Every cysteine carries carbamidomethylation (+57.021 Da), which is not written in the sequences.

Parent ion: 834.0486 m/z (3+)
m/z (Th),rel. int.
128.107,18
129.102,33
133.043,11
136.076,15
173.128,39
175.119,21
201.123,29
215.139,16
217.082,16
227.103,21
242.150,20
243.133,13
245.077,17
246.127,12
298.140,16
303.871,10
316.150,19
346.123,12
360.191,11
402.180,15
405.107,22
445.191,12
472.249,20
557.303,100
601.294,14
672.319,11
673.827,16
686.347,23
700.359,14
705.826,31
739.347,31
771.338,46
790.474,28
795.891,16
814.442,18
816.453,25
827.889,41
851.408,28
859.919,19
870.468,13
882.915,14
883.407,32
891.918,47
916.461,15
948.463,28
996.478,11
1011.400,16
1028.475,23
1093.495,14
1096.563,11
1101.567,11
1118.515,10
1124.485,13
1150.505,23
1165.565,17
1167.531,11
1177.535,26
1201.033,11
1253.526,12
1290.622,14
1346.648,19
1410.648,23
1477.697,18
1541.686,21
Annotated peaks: y(1) +R at 175.12, y(5) at 557.30, y(6) +E at 686.35, y(7) +K at 814.44, y(10) +GFM(+15.99) at 1165.57, y(13) +GGM at 1410.65, y(13) 2+ at 705.83, y(14) +M at 1541.69, y(15) 2+ +I at 827.89, y(16) 2+ +Q at 891.92, y(17) 2+ +I at 948.46, y(18) 2+ +C at 1028.48, y(20) 2+ +DE at 1150.51, y(21) 2+ +T at 1201.03, b(2) +VT at 201.12, b(3) +D at 316.15, b(4) +E at 445.19, y(10)-CH4SO at 1101.57, y(13)-CH4SO at 1346.65, y(13)-CH4SO 2+ at 673.83, y(14)-CH4SO at 1477.70, y(15)-CH4SO 2+ at 795.89, y(16)-CH4SO 2+ at 859.92, y(16)-H2O 2+ at 882.92, y(16)-NH3 2+ at 883.41, y(17)-CH4SO 2+ at 916.46, y(18)-CH4SO 2+ at 996.48, y(20)-CH4SO 2+ at 1118.52, b(3)-H2O at 298.14, a(2) at 173.13, internal TD at 217.08, internal EP at 227.10, internal IQ at 242.15, internal DE at 245.08, internal TDE at 346.12, internal CIQ at 402.18, internal DEC at 405.11, imm(C(cam)) at 133.04
Candidate sequences:
1. VTDECIQIMGGMGFM(+15.99)KEPGVER: 95%
Modifications: oxidation on M15; Chemical formula: C104H170N28O35S4; Error: -1.1 ppm; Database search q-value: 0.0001; Protein: Very long-chain specific acyl-CoA dehydrogenase, mitochondrial (ACADVL, P49748); Species: Homo sapiens; Neutral mass: 2499.124 Da

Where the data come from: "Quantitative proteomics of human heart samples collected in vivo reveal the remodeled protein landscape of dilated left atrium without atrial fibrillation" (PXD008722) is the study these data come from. Taxon: Homo sapiens. Sample details: material: right atrium biopsy; clinical group: mitral valve regurgitation; fraction: 10. Proteins were cut into peptides with trypsin. These are HCD spectra acquired on Q Exactive.